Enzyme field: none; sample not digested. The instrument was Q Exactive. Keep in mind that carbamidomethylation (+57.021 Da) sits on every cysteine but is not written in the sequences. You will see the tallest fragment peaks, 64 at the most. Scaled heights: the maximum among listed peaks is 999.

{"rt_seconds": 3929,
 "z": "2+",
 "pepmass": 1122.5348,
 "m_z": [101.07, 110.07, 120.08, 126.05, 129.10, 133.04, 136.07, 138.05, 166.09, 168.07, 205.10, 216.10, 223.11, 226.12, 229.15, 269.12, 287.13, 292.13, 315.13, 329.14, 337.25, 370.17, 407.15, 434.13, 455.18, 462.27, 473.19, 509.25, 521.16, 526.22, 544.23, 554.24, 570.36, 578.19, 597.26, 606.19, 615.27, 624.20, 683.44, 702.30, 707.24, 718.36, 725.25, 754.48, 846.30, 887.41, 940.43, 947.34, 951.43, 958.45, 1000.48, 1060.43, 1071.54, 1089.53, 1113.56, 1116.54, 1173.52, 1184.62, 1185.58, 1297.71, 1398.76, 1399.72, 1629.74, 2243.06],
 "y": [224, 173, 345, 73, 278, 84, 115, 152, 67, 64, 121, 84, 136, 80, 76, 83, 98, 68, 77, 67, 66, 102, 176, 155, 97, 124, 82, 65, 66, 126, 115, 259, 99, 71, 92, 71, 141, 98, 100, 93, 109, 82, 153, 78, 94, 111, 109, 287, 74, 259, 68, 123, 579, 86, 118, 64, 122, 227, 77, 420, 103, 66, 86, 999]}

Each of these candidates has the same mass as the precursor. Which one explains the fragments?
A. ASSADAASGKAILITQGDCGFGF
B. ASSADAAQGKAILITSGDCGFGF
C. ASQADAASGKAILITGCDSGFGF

ASQADAASGKAILITGCDSGFGF, listed as C. b and y ions that find a matching peak: 3 for A, 14 for B and 18 for C.

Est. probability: 99%
Fragment annotation: 1071.54 b12, 1297.71 b14, 120.08 F immonium, 947.34 y9, 958.45 b11, 1184.62 b13, 101.07 Q immonium, 407.15 int DSGF, 434.13 int TGCD, 615.27 b7, 223.11 y2, 526.22 b6-18, 1060.43 y10, 1173.52 y11, 205.10 y2-18, 544.23 b6, 887.41 b10, 940.43 b11-18, 1398.76 b15, 370.17 y3, 287.13 b3, 455.18 b5-18, 846.30 y8, 702.30 b8, 597.26 b7-18, 133.04 C(cam) immonium, 216.10 int SQ, 269.12 b3-18, 473.19 b5, 315.13 int QAD, 292.13 int SGF, 329.14 int ADAA, 166.09 y1